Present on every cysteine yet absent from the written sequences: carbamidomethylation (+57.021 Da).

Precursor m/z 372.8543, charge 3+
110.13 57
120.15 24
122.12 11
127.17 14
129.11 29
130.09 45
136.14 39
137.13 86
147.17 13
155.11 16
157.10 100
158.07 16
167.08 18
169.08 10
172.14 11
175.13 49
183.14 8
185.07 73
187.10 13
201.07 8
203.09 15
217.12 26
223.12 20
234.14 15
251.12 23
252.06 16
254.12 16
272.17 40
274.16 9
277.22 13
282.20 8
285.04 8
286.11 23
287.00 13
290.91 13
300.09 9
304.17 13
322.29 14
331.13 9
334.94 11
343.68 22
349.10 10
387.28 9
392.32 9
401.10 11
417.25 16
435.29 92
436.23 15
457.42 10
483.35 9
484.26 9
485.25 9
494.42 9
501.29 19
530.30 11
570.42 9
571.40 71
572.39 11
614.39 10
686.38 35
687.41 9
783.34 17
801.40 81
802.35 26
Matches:
1. MAIDDK(+8)YSR(+10) (0.99)
Modified residues: a heavy SILAC label on K6 and a heavy SILAC label on R9; Elemental formula: C34[13C]12H75N7[15N]6O16S; Calculated monoisotopic mass: 1115.5400 Da; Mass error: +0.9 ppm; Backbone bonds with an ion: 7 of 8; Organism: Homo sapiens; Precursor neutral mass: 1115.541 Da; Order taken from the database: M1-A2
Assignments: 136.14 = imm(Y); 175.13 = a2; 185.07 = y1; 203.09 = b2; 254.12 = y2-18; 272.17 = y2; 286.11 = y4^2; 343.68 = y5^2; 417.25 = y3-18; 435.29 = y3; 436.23 = y3+i; 571.40 = y4; 572.39 = y4+i; 686.38 = y5; 687.41 = y5+i; 801.40 = y6; 802.35 = y6+i

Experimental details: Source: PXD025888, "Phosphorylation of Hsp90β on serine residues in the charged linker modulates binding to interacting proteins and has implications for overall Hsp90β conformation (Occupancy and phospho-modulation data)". The sample originates from Homo sapiens. What were the spectra measured on? Orbitrap Fusion. Low-resolution MS/MS; allow 0.5 m/z on fragment masses.